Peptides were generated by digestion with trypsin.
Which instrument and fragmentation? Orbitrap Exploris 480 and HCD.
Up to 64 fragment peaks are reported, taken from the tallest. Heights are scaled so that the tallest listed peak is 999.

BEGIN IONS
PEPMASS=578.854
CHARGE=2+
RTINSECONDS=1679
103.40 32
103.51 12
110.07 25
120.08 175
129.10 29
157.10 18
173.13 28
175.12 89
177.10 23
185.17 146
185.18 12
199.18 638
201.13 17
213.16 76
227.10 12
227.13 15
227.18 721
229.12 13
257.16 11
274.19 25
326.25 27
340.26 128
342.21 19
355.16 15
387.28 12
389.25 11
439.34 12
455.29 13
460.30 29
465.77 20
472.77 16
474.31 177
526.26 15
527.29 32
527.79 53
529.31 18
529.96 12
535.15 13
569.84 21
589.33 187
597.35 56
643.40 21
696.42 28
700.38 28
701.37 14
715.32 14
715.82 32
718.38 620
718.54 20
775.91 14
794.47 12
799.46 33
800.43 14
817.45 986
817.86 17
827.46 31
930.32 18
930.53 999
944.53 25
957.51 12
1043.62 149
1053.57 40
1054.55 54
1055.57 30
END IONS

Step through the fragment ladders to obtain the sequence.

Given a precursor m/z of 578.854 and a charge of 2+, the neutral mass equals 1155.693 Da.

y ladder as read from the C-terminus, with water plus a proton (19.018) as the base:
y1 175.12: +156.10 = R
y2 274.19: +99.07 = V
y3 387.28: +113.09 = L/I
y4 474.31: +87.03 = S
y5 589.33: +115.02 = D
y6 718.38: +129.05 = E
y7 817.45: +99.07 = V
y8 930.53: +113.08 = L/I
y9 1043.62: +113.09 = L/I
Between the last y ion and the whole peptide (MH+): 113.08 = L/I

From a start of one proton (1.007), the b ions read from the N-terminal end:
b2 227.18: +226.17 = a mass that would fit L/I + L/I
b3 340.26: +113.08 = L/I

The matched sequence, ILIVEDSIVR, has a theoretical mass of 1155.686 Da. The masses do not tell L from I, so that choice is not read from the ladders.

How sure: 99%
Ions assigned: 930.53 -> y8, 817.45 -> y7, 227.18 -> b2, 199.18 -> a2, 718.38 -> y6, 589.33 -> y5, 474.31 -> y4, 1043.62 -> y9, 185.17 -> internal-IV-CO, 340.26 -> b3, 175.12 -> y1, 213.16 -> internal-IV, 173.13 -> internal-SI-CO, 326.25 -> internal-LIV, 274.19 -> y2, 465.77 -> y8²⁺, 342.21 -> internal-IVE, 201.13 -> internal-SI, 455.29 -> internal-LIVE, 229.12 -> internal-VE, 387.28 -> y3, 257.16 -> y2-NH3